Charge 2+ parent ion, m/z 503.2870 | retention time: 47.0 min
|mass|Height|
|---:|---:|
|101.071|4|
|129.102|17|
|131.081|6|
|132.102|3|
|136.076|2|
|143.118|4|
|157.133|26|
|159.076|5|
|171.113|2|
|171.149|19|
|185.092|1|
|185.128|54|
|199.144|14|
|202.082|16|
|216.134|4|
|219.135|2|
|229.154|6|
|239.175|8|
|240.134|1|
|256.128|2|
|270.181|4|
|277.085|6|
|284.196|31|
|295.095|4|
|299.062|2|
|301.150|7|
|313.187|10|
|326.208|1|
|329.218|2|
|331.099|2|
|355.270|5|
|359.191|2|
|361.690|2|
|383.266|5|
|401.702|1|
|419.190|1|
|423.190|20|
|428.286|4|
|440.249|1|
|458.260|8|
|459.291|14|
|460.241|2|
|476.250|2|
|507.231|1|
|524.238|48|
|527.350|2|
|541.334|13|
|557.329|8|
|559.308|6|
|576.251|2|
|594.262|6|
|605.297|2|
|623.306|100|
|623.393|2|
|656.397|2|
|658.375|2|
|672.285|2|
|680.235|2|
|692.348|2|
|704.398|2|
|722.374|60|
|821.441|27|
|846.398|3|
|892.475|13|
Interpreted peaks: 295.095 (y2 +EM(+15.99)), 423.190 (y3 +K), 524.238 (y4 +T), 623.306 (y5 +V), 722.374 (y6 +V), 361.690 (y6^2+), 821.441 (y7 +V), 892.475 (y8 +A), 185.128 (b2 +LA), 284.196 (b3 +V), 383.266 (b4 +V), 277.085 (y2-H2O), 359.191 (y3-CH4SO), 460.241 (y4-CH4SO), 559.308 (y5-CH4SO), 605.297 (y5-H2O), 658.375 (y6-CH4SO), 157.133 (a2), 355.270 (a4), 143.118 (internal AV-CO), 171.113 (internal AV), 171.149 (internal VV-CO), 199.144 (internal VV), 270.181 (internal AVV), 329.218 (internal VTK), 428.286 (internal VVTK), 458.260 (internal VTKE)
Candidate peptides: {"LAVVVTKEM(+15.99)": "99%"}
PTMs: oxidation on M9 | Molecular formula: C44H80N10O14S | Matched intensity: 74% | Bond coverage: 7 of 8 | Protein's organism: Homo sapiens | Observed mass: 1004.559 Da

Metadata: The sample was taken from Homo sapiens. The study asks whether proteasome-catalyzed peptide cis-splicing generates HLA class I-bound HIV-1 epitopes on infected cells. HLA-I peptides were immunoprecipitated from HIV-1-infected and uninfected human cell lines (C8166 T cells and CD4.221 single HLA allele transfectants) and sequenced de novo by LC-MS/MS to find spliced viral peptides. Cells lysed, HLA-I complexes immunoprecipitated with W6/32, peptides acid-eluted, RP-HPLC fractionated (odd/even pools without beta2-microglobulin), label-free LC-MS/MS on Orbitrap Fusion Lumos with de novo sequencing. Sample conditions: strain: CD4.221 HLA-C*03:03 transfectant; material: B cell line cells; treatment: HIV-1 NL4-3 infection; extract: HLA class I-bound peptides (W6/32 immunoprecipitation). No protease was added before measurement. The instrument in this experiment was Orbitrap Fusion Lumos.